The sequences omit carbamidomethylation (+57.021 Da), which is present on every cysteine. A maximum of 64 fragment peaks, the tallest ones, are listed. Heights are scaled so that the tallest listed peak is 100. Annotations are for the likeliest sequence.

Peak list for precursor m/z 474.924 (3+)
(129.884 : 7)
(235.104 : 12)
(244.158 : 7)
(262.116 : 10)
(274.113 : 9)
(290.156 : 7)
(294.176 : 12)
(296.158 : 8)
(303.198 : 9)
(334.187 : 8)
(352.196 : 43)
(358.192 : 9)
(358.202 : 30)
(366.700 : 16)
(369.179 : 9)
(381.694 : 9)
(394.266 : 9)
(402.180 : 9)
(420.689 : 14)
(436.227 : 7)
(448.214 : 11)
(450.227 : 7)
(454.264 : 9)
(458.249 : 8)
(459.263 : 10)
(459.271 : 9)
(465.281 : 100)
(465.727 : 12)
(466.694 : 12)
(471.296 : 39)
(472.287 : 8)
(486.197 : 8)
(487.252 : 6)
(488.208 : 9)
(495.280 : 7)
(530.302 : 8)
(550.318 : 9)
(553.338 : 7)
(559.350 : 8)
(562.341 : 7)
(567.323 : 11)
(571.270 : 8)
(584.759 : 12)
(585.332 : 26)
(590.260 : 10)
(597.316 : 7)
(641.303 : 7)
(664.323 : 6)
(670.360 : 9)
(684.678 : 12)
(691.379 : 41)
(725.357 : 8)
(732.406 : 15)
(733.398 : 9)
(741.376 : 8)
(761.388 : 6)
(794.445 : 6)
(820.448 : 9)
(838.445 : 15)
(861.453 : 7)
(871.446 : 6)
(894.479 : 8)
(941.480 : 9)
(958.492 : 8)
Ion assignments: 358.202 y3 +NPK, 471.296 y4 +L, 585.332 y5 +N, 732.406 y6 +F, 366.700 y6^2, 861.453 y7 +E, 958.492 y8 +P, 352.196 b3 +TLH, 465.281 b4 +I, 562.341 b5 +P, 691.379 b6 +E, 838.445 b7 +F, 454.264 y4-NH3, 358.192 y6-NH3^2, 941.480 y8-NH3, 334.187 b3-H2O, 820.448 b7-H2O, 262.116 FN internal, 487.252 IPEF internal
Sequences that fit:
#1 TLHIPEFNLNPK, 99%
Molecular formula: C66H103N17O18
Theoretical neutral mass: 1421.7667 Da
Backbone bonds with an ion: 7 of 11
Source protein: histidine kinase (NEF87_004821, A0ABY6HYC7)
Taxon: Candidatus Lokiarchaeum
Measured neutral mass: 1421.750 Da
Order not shown by the fragments: T1-H3, N10-K12

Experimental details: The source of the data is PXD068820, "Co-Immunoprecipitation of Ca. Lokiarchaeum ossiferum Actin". Organism(s): Candidatus Lokiarchaeum ossiferum. Sample conditions: material: formaldehyde-crosslinked cell lysate; treatment: anti-Lokiactin antibody pull-down; extract: immunoprecipitation, on-bead digest. Protease: trypsin. These spectra were measured on timsTOF HT.